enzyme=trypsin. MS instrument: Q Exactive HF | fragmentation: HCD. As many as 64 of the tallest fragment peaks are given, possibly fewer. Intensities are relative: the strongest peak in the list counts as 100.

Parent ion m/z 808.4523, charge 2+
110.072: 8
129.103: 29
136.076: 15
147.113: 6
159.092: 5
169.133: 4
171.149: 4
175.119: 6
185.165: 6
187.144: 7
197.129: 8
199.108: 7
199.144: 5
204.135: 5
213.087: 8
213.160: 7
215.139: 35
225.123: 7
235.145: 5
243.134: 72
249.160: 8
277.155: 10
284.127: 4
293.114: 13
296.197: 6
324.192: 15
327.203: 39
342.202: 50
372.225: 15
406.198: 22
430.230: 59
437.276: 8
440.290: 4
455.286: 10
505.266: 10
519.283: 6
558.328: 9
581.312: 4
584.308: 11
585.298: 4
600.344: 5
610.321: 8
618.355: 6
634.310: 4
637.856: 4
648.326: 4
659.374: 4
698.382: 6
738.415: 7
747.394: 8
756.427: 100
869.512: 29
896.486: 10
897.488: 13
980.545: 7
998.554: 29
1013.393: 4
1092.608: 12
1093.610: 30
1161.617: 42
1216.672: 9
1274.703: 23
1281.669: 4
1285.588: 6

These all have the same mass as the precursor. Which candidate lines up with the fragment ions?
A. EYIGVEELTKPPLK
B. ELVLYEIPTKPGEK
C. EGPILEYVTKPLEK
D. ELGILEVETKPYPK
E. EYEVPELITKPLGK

B - ELVLYEIPTKPGEK.

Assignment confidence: 99%
Peak labels: 129.103 y1-H2O, 136.076 immonium Y, 147.113 y1, 185.165 internal LV-CO, 199.108 internal PT, 213.160 internal LV, 215.139 a2, 225.123 b2-H2O, 243.134 b2, 249.160 internal LY-CO, 277.155 internal LY, 284.127 internal PGE, 293.114 internal YE, 324.192 b3-H2O, 327.203 internal PTK, 342.202 b3, 406.198 internal LYE, 430.230 y4, 437.276 b4-H2O, 440.290 internal IPTK, 455.286 b4, 505.266 internal VLYE, 519.283 internal LYEI, 558.328 y5, 581.312 y10^2, 600.344 b5-H2O, 610.321 internal PTKPGE, 618.355 b5, 637.856 y11^2, 659.374 y6, 738.415 y7-H2O, 747.394 b6, 756.427 y7, 869.512 y8, 980.545 y9-H2O, 998.554 y9, 1161.617 y10, 1274.703 y11